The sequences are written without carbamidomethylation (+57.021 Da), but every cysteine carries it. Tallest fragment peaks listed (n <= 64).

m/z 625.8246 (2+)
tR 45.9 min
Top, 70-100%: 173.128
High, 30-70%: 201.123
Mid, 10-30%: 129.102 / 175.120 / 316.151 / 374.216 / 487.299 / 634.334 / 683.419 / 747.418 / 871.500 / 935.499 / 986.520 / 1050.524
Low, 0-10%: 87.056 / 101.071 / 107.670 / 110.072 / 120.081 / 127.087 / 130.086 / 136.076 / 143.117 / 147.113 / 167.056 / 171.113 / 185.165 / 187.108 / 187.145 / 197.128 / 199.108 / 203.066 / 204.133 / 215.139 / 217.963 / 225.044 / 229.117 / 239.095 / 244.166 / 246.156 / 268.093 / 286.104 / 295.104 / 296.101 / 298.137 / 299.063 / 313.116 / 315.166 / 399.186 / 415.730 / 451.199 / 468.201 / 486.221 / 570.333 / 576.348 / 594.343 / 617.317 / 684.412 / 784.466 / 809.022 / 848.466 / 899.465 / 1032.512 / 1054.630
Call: SLDSTLM[Oxidation]IQAR
ID confidence: 99%
Runners-up: n/a
Mods: oxidation on M7 | Molecular formula: C51H91N15O19S | Theoretical neutral mass: 1249.6336 Da | Intensity explained: 70% | From protein: VWFD domain-containing protein (CAUS1442_LOCUS2812, A0A7R9WQ56) | Observed mass: 1249.635 Da | Order not fixed by the main ion series: S1-L2
Assigned peaks:
* 173.128 = a2
* 201.123 = b2
* 1050.524 = y9
* 634.334 = y5
* 747.418 = y6
* 935.499 = y8
* 316.151 = b3
* 487.299 = y4
* 175.120 = y1
* 374.216 = y3
* 683.419 = y6-CH4SO
* 871.500 = y8-CH4SO
* 848.466 = y7
* 246.156 = y2
* 784.466 = y7-CH4SO
* 570.333 = y5-CH4SO
* 187.145 = int. TL-CO
* 215.139 = int. TL
* 229.117 = int. LD
* 197.128 = int. TL-H2O
* 203.066 = int. DS
* 1032.512 = y9-H2O
* 617.317 = b6
* 486.221 = b5-H2O
* 415.730 = y7-H2O²⁺
* 101.071 = Imm-Q
* 298.137 = b3-H2O

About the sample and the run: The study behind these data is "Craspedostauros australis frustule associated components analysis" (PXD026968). Organism of origin: Craspedostauros australis. Protein cleavage by trypsin. The peptides were measured on Q Exactive HF.